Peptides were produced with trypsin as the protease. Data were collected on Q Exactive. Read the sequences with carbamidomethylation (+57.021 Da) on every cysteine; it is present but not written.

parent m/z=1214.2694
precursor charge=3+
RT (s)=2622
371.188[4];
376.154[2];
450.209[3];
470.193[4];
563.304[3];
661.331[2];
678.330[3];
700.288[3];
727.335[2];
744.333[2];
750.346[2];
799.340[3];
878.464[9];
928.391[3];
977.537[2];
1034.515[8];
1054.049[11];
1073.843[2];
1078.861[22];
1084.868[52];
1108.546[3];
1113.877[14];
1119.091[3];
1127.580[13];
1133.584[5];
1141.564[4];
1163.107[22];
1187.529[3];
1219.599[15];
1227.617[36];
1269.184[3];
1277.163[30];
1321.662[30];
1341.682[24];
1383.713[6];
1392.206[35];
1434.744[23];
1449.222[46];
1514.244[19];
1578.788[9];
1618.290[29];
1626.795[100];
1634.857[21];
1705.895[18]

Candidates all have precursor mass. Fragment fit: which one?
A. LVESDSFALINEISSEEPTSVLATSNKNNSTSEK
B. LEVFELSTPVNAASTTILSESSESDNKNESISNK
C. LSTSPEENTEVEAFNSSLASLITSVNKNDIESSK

C, which is LSTSPEENTEVEAFNSSLASLITSVNKNDIESSK. In terms of matched b and y ions, the counts are 0 for A, 0 for B and 20 for C.

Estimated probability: 0.99
Explained peaks:
y5+: 563.304
y6+: 678.330
y9+: 1034.515
y10+: 1133.584
y12+: 1321.662
y12++: 661.331
y13+: 1434.744
y15+: 1634.857
y16+: 1705.895
y20++: 1054.049
y21++: 1127.580
y22++: 1163.107
y23++: 1227.617
y24++: 1277.163
y25++: 1341.682
y26++: 1392.206
y27++: 1449.222
y30++: 1626.795
y31+++: 1113.877
b7+: 744.333
b11+: 1187.529
y30-NH3++: 1618.290
b4-H2O+: 371.188